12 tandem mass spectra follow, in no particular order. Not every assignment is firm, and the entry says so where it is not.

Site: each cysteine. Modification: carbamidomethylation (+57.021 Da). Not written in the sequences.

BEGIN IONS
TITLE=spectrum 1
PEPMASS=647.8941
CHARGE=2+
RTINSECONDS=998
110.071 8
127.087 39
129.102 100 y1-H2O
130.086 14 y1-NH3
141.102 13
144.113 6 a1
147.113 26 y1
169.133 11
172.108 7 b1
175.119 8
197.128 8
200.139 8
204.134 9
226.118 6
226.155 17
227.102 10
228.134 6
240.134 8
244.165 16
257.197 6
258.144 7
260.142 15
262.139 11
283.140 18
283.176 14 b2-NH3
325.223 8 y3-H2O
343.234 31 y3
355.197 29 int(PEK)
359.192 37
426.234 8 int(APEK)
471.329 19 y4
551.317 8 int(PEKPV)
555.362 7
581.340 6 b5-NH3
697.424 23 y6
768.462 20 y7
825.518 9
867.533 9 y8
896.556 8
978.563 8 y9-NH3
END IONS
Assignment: [Carbamyl]-KKQVAPEKPVK
How sure: almost certain
Formula: C58H103N17O16 | Bond coverage: 7 of 10

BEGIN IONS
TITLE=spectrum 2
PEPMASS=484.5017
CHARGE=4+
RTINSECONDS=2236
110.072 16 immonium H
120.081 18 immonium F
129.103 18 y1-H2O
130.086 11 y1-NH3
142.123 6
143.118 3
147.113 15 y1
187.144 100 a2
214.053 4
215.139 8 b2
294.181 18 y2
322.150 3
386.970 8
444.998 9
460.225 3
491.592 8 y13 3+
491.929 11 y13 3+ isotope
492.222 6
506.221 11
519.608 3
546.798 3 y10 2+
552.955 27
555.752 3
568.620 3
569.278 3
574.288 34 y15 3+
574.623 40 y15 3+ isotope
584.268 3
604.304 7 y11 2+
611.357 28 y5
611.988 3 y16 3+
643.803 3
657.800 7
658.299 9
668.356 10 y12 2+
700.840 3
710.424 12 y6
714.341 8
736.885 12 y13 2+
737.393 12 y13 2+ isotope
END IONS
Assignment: TITM[Oxidation]HKDSTGHVGFIFK
How sure: almost certain
Formula: C87H135N23O25S | Bond coverage: 10 of 16

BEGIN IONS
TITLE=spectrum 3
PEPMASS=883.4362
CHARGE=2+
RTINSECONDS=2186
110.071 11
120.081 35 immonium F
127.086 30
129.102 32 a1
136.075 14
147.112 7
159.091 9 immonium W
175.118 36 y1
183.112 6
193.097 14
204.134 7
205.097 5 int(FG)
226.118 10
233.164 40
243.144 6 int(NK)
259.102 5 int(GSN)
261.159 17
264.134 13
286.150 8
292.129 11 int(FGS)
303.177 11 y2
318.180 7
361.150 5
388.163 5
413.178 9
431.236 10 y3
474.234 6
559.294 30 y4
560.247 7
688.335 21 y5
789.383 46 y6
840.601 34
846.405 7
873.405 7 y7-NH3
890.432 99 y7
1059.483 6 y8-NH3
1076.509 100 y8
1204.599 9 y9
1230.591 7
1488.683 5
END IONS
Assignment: [Carbamyl]-IFGSNKWTTEQQQR
How sure: more likely than not
Lower-ranked matches: IFGSNK[Carbamyl]WTTEQQQR [less likely]
Localization is not certain.

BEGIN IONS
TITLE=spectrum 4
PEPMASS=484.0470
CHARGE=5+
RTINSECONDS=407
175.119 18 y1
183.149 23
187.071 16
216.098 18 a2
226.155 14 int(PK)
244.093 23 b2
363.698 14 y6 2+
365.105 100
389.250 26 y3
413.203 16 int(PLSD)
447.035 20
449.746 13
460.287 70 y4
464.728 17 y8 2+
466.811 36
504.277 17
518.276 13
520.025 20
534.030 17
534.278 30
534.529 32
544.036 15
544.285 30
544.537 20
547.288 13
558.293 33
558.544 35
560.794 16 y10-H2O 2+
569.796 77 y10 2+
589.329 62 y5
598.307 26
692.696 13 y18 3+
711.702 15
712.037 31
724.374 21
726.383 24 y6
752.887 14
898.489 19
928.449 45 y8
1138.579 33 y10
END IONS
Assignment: [Carbamyl]-AEPPKTHVTHHPLSDHEATLR
How sure: highly likely
Formula: C104H162N34O33 | Bond coverage: 9 of 20

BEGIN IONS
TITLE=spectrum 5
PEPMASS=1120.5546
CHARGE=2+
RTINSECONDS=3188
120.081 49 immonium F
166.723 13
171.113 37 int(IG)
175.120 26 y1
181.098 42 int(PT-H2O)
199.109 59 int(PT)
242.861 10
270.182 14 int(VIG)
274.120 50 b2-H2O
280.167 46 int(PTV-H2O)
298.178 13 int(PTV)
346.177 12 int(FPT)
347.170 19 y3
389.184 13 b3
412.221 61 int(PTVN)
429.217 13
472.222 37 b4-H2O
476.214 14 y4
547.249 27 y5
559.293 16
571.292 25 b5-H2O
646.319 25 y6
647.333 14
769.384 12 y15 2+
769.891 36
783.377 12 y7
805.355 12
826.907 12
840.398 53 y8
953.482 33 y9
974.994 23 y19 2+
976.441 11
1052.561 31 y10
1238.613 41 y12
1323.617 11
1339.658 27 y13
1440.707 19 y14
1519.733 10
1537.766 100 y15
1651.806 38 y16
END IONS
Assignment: [Carbamyl]-TFPTVNPTTGEVIGHVAEGDR
How sure: almost certain
Formula: C96H150N28O34 | Bond coverage: 16 of 20

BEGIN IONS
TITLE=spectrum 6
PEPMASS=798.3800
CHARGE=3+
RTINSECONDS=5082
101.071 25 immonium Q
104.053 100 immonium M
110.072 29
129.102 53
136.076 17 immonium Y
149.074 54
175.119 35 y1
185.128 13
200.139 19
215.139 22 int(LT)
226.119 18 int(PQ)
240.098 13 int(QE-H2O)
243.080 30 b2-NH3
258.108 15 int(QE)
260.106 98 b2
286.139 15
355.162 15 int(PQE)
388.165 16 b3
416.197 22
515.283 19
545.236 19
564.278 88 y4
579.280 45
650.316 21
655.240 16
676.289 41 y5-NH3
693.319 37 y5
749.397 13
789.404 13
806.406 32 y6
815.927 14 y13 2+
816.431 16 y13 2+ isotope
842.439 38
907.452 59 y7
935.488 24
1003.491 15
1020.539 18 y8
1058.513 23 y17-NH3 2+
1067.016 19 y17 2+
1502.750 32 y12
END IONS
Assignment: MQQENMKPQEQLTLEPYER as its M+1 isotope
How sure: highly likely
Formula: C101H162N28O35S2 | Bond coverage: 10 of 18

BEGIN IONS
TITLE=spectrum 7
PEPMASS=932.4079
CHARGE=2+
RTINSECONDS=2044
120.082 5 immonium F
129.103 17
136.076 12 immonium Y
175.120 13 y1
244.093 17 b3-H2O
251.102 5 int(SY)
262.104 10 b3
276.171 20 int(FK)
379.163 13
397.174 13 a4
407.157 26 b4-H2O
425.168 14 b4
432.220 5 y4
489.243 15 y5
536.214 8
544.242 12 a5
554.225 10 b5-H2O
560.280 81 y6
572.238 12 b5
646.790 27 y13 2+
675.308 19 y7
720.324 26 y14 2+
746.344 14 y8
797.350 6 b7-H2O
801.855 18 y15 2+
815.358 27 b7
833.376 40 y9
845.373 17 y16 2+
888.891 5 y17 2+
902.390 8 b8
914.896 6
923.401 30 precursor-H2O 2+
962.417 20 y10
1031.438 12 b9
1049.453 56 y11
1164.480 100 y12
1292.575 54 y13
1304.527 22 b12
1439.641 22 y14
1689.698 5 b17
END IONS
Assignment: SSSYFKDSESADAGGAQ[Deamidated]R
How sure: almost certain
Formula: C76H114N22O33 | Bond coverage: 15 of 17

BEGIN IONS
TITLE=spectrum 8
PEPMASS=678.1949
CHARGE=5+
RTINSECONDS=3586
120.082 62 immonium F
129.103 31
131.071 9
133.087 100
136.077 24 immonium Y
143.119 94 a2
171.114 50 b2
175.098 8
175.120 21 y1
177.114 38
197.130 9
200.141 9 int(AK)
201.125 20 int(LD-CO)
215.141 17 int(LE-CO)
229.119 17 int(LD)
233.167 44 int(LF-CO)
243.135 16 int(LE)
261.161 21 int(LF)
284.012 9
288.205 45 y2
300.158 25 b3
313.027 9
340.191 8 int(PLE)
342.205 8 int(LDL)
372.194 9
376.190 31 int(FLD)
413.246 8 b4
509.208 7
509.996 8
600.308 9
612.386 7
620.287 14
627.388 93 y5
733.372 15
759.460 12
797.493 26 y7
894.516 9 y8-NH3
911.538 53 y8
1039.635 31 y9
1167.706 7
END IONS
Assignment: GLELFLDLVSQPSRAVYIFAKKNGIPLELR
How sure: highly likely
Formula: C158H256N40O42 | Bond coverage: 9 of 29

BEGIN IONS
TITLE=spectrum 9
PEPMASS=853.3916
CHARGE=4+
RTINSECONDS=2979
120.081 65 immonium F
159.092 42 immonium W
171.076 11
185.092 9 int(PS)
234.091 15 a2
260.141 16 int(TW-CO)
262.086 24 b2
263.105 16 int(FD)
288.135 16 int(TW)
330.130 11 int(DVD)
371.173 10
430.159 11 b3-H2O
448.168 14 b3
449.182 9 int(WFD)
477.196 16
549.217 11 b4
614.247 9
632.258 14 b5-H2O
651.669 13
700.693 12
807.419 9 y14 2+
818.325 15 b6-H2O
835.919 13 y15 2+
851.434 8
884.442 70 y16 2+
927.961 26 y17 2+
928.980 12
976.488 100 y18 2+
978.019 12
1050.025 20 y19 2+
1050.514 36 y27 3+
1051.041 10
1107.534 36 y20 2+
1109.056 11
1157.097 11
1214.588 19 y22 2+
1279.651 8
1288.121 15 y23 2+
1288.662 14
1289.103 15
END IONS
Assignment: CTWTTWFDVDFPSPGPHGGDKETYNNIIR
How sure: highly likely
Formula: C154H216N40O47S | Bond coverage: 12 of 28

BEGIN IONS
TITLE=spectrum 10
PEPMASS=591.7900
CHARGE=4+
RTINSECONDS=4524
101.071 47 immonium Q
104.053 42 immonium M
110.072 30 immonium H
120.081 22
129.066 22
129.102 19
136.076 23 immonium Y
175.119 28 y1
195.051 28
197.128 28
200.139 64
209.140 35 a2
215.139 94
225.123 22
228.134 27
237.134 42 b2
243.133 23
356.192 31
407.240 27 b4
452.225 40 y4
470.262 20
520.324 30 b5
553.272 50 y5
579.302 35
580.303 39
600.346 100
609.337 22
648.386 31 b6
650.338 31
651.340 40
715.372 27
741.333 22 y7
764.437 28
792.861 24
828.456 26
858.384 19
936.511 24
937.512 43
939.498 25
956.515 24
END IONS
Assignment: HVIGLQM[Oxidation]GSNRGASQAGMTGYGR
How sure: highly likely
Formula: C96H158N34O32S2 | Bond coverage: 8 of 22

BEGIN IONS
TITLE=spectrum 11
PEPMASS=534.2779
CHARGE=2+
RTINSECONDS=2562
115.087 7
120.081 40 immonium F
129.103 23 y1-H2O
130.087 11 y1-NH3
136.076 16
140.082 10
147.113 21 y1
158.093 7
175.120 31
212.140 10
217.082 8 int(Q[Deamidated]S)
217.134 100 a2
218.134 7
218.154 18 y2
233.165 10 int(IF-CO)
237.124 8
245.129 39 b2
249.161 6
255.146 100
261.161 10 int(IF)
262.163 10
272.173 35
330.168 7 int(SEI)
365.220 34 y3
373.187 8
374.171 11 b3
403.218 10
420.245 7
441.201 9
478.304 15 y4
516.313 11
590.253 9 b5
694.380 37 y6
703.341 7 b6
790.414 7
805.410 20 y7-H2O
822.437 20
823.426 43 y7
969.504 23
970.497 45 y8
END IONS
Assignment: PFQ[Deamidated]SEIFAK
How sure: more likely than not
Lower-ranked matches: PFQ[Deamidated]SELFAK [less likely]
The I/L forms fit the peaks equally well.

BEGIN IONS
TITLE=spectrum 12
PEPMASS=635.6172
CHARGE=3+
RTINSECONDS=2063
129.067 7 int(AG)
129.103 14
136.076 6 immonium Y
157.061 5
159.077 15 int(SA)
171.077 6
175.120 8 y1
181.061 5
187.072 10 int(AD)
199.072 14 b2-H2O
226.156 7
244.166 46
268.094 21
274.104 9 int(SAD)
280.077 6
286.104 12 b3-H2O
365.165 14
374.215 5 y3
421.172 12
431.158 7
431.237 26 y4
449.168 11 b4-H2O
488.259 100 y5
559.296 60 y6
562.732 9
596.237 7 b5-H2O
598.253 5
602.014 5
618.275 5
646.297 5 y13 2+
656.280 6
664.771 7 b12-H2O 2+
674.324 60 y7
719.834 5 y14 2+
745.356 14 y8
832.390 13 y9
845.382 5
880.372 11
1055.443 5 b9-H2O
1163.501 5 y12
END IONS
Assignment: [Acetyl]-SSSYFKDSESADAGGAQR
How sure: almost certain
Formula: C78H117N23O33 | Bond coverage: 11 of 17

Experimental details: Species sampled: Homo sapiens. The proteins had been digested by trypsin. Dissociation method: HCD.